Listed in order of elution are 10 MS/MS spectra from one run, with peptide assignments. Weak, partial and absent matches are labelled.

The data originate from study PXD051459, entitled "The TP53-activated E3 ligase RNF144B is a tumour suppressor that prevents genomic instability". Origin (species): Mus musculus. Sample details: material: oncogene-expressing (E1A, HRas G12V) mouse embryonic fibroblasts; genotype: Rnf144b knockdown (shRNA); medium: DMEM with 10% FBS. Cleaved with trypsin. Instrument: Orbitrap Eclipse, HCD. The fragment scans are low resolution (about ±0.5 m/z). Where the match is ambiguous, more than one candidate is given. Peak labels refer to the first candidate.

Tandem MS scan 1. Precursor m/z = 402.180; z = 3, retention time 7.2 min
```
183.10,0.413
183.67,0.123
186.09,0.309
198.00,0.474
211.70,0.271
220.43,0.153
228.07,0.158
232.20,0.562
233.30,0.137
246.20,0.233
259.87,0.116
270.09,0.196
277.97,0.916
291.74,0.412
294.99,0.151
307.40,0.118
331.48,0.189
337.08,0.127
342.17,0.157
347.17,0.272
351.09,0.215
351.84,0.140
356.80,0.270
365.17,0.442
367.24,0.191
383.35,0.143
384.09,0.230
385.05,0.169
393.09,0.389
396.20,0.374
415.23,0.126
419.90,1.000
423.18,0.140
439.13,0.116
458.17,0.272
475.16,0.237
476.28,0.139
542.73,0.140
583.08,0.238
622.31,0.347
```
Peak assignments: b3++ at 183.10; b4++ at 211.70; b2 at 228.07; y2 at 232.20; b5++ at 291.74; y3 at 347.17; b3 or b6++ at 365.17; prec-H2O+++ at 396.20; y4-H2O at 458.17
Peptide: RAHGC[+57.0215]FQ[+0.9840]DGR (more likely than not); else R[+0.9840]AHGC[+57.0215]FQDGR (less likely)

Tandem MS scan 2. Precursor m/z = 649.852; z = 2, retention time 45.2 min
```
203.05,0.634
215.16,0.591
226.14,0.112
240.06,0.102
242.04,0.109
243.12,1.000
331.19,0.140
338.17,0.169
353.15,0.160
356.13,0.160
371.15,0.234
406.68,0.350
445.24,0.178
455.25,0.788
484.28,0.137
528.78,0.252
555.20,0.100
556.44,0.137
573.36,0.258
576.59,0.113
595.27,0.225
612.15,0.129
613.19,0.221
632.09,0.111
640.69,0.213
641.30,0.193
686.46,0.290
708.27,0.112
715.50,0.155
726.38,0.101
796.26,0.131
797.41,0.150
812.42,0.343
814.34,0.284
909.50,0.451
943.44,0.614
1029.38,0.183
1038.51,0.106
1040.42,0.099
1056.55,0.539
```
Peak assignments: y2 at 203.05; a2 at 215.16; b2 at 243.12; y3 at 331.19; b3-H2O at 338.17; b3 at 356.13; y4 at 445.24; y9++ at 528.78; y5 at 573.36; b5-H2O at 595.27; b5 at 613.19; prec-H2O++ at 640.69; y6 at 686.46; b6-H2O at 708.27; b6 at 726.38; y7-NH3 at 797.41; y7 at 814.34; y8 at 943.44; y9-H2O at 1038.51; y9 at 1056.55
Peptide: ELIEQLQNKPS (almost certain)
Calculated mass: 1297.6878 Da; Matched intensity: 60%; Cleavages seen: 8 of 10

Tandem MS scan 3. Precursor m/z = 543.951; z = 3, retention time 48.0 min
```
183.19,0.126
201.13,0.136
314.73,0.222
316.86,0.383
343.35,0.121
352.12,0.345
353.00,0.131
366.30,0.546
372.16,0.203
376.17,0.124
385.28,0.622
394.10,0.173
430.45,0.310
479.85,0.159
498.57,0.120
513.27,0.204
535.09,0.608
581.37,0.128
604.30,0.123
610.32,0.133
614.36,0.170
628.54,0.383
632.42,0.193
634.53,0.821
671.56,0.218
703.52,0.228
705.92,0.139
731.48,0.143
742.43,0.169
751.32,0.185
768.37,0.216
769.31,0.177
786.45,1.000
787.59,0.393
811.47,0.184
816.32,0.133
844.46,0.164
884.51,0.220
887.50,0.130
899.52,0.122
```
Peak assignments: b6++ at 366.30; b3 at 372.16; y3 at 385.28; y7++ at 394.10; y4 at 513.27; y5 at 614.36; b6 at 731.48; y7-H2O at 768.37; y7 at 786.45; y7 13C at 787.59; b7 at 844.46; y8 at 899.52
Peptide: AYHYVPLN[+0.9840]GTQPIR (almost certain)
Calculated mass: 1628.8311 Da; Matched intensity: 38%; Cleavages seen: 6 of 13

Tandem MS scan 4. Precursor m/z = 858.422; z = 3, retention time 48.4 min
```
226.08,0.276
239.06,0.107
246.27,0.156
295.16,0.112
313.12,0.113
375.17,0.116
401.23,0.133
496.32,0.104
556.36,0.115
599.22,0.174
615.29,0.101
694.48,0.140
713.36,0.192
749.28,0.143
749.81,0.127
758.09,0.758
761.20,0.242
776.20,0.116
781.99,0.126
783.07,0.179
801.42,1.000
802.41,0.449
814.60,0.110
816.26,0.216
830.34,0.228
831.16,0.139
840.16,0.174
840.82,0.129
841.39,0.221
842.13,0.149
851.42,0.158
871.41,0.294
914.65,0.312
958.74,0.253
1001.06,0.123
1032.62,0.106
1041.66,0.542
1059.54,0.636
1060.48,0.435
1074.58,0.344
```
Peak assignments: y2 at 246.27; y3 at 375.17; b7 at 713.36; y13++ at 758.09; y7 at 801.42; y7 13C at 802.41; b16++ at 830.34; b9 at 871.41; y8 at 914.65; b11 at 1059.54; b11 13C at 1060.48; y9 at 1074.58
Peptide: VRPSTGN[+0.9840]SASTPQSQC[+57.0215]LPSEIEVK (about even)

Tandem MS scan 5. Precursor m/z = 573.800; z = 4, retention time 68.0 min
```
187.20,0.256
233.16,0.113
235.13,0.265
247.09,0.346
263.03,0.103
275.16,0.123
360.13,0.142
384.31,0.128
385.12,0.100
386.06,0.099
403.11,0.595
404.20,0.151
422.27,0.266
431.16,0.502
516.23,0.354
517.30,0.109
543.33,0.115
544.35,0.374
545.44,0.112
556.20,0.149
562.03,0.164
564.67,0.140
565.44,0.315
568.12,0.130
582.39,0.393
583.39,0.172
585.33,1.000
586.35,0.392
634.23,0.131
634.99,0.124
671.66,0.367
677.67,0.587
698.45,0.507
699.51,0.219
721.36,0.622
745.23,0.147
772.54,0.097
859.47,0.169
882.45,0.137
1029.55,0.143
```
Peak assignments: a2 at 235.13; b2 at 263.03; y7++ at 384.31; b7++ at 403.11; y5 at 582.39; y5 13C at 583.39; y18+++ at 677.67; y19+++ at 721.36; y8 at 882.45; y9 at 1029.55
Peptide: MMEN[+0.9840]GIKPVYVFDGKPPQLK (almost certain)
Calculated mass: 2291.1694 Da; Matched intensity: 30%; Cleavages seen: 7 of 19

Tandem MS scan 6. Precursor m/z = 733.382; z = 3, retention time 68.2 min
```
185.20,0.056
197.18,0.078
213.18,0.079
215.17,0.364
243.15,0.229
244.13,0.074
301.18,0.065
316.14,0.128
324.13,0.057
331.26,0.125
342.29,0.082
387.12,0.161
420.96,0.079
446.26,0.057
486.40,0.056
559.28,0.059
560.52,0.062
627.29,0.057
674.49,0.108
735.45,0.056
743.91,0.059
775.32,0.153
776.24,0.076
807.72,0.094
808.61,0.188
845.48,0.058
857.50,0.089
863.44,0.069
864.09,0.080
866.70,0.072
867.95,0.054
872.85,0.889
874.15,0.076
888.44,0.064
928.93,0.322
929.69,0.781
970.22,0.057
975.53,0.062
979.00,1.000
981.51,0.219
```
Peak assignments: a2 at 215.17; b2 at 243.15; y3 at 331.26; b3 at 342.29; y4 at 446.26; y5 at 559.28; y6 at 674.49; y7 at 775.32; y7 13C at 776.24; y14++ at 807.72; y15-H2O++ at 863.44; b15-H2O++ at 867.95; y15++ at 872.85; y8 at 888.44; y16++ at 928.93; y17++ at 979.00
Peptide: EIVIEERPSQELTDLN[+0.9840]GVR (highly likely)
Calculated mass: 2197.1226 Da; Matched intensity: 58%; Cleavages seen: 10 of 18

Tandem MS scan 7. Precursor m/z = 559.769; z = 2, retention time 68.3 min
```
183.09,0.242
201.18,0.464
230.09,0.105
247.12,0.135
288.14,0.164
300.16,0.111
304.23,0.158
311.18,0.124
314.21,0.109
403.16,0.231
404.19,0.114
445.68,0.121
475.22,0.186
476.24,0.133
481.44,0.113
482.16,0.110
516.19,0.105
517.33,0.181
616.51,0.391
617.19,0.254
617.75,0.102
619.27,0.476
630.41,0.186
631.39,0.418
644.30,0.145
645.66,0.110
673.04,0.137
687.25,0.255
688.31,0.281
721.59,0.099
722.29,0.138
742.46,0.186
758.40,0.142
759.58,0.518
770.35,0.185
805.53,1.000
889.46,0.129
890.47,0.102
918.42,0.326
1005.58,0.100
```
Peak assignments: b2-H2O at 183.09; b2 at 201.18; a3 at 304.23; b3-H2O at 314.21; b6 at 617.19; b7 at 688.31; b8-NH3 at 742.46; b8 at 759.58; y8-NH3 at 770.35; y9 at 918.42
Peptide: AEMN[+0.9840]GLAAQGR (about even); else AEMNGLAAQ[+0.9840]GR (less likely)

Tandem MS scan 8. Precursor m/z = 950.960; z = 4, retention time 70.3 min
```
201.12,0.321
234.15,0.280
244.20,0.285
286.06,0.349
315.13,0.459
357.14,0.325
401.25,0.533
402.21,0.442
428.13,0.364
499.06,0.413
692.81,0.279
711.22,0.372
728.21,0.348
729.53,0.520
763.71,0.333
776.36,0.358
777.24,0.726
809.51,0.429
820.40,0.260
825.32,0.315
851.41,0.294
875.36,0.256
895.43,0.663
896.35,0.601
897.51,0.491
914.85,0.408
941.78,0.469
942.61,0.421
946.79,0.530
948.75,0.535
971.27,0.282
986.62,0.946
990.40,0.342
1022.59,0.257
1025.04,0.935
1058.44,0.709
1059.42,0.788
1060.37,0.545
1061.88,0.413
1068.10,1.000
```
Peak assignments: y2 at 234.15; b3 at 286.06; b4 at 357.14; b5 at 428.13; b6 at 499.06; y13++ at 692.81; y24+++ at 820.40; y27+++ at 914.85; y28+++ at 948.75; y9 at 1022.59; b11 at 1059.42; b11 13C at 1060.37; y20++ or y31+++ at 1068.10
Peptide: LGDAAATENN[+0.9840]TGPEAVGPSRPLPEAPHGAVDSGMLWSK (about even); else LGDAAATEN[+0.9840]NTGPEAVGPSRPLPEAPHGAVDSGMLWSK (less likely); else LGDAAATENNTGPEAVGPSR[+0.9840]PLPEAPHGAVDSGMLWSK (less likely)

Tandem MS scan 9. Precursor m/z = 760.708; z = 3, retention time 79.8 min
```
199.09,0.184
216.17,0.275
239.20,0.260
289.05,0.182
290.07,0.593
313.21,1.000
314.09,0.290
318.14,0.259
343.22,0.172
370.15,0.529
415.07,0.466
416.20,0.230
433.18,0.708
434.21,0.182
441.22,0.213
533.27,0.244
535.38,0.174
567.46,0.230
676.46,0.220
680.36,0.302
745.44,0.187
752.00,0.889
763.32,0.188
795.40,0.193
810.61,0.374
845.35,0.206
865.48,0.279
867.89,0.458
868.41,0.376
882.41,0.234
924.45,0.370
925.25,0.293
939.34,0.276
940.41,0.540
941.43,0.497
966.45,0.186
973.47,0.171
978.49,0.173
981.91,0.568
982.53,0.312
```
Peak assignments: a2 at 290.07; b2 at 318.14; y3 at 343.22; b3 at 433.18; b3 13C at 434.21; y15++ at 810.61; b7-NH3 at 845.35; y8 at 865.48; y16++ at 867.89; y17++ at 924.45; y9 at 978.49; y18++ at 981.91
Peptide: MWDLN[+0.9840]SNQAIQIAQHDAPVK (more likely than not); else MWDLNSN[+0.9840]QAIQIAQHDAPVK (less likely)

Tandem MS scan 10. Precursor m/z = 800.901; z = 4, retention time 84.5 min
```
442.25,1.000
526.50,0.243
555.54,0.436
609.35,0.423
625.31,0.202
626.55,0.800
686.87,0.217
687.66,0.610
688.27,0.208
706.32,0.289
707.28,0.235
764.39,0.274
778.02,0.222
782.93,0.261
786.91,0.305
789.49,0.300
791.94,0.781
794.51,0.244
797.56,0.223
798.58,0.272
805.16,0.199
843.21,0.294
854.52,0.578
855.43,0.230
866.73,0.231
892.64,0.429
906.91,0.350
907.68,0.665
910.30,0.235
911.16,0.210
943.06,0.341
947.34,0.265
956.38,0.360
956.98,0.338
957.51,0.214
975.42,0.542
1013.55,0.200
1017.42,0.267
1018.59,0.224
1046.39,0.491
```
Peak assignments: y4 at 526.50; y5 at 625.31; y7 at 797.56; b14-H2O++ at 798.58; b15++ at 843.21; y8 at 854.52; y8 13C at 855.43; b16++ at 906.91; b17++ at 956.38; y9 at 1017.42
Peptide: FPIIVSQDC[+57.0215]GHEETAQVIASYGTAVTHIR as its M+1 isotope (highly likely)
Calculated mass: 3198.5768 Da; Matched intensity: 21%; Cleavages seen: 8 of 28